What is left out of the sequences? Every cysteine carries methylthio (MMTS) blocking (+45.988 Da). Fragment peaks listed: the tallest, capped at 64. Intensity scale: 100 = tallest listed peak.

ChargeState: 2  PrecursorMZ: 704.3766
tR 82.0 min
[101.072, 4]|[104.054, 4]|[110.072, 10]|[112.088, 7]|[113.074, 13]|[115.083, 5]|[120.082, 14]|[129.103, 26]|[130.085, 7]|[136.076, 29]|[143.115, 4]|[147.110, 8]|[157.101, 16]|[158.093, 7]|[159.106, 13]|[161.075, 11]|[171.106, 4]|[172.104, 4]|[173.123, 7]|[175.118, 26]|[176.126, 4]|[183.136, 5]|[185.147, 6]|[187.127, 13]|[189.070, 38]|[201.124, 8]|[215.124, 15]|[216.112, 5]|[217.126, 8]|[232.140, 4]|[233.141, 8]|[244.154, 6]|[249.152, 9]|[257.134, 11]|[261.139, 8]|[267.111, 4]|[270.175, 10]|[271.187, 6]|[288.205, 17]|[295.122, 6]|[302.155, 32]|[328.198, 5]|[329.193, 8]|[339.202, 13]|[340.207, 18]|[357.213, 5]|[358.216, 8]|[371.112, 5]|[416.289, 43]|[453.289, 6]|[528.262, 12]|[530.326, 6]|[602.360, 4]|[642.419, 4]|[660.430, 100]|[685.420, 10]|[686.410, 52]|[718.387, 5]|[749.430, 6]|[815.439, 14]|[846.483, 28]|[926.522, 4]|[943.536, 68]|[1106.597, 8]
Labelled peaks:
y1: 147.110
y5: 602.360
y6: 749.430
y7: 846.483
y8: 943.536
y9: 1106.597
b2: 189.070
b3: 302.155
y1-H2O: 129.103
y1-NH3: 130.085
a2: 161.075
immonium M: 104.054
immonium R-NH3: 112.088
immonium F: 120.082
immonium Y: 136.076
Interpretation: GMIYPPFADIRK 0.99
Monoisotopic mass: 1406.7380 Da

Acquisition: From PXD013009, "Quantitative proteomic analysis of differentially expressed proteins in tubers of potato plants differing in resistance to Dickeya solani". This one is from Solanum tuberosum. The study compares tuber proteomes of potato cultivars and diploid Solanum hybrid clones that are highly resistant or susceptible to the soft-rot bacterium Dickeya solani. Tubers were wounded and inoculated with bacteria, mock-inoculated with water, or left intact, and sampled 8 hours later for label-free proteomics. Sample conditions: material: tuber tissue. Protein digestion was performed with trypsin. Instrument = Q Exactive.